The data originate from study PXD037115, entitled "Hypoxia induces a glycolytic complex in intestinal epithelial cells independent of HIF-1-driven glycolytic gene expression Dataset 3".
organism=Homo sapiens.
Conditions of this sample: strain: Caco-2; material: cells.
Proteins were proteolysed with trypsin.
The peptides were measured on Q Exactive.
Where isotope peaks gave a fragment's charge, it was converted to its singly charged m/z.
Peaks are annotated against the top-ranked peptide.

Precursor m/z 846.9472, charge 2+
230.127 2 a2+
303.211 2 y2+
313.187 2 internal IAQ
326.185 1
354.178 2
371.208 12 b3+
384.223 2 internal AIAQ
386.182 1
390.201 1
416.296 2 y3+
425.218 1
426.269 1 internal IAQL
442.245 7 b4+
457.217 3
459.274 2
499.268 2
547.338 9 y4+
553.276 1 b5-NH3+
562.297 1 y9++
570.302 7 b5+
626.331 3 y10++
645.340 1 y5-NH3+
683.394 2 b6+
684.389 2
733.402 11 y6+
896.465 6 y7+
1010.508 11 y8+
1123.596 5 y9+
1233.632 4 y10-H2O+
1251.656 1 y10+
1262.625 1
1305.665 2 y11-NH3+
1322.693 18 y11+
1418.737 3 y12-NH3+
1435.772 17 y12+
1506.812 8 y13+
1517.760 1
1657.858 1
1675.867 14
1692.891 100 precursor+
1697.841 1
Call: WAIAQLNYADMLKR, 0.99
Modified residues: none
Formula: C77H121N21O20S
Calculated mass: 1691.8817 Da
Precursor error: -1.1 ppm
Share of listed intensity explained: 88%
Organism: Homo sapiens
Order not fixed by the main ion series: A9-D10, K13-R14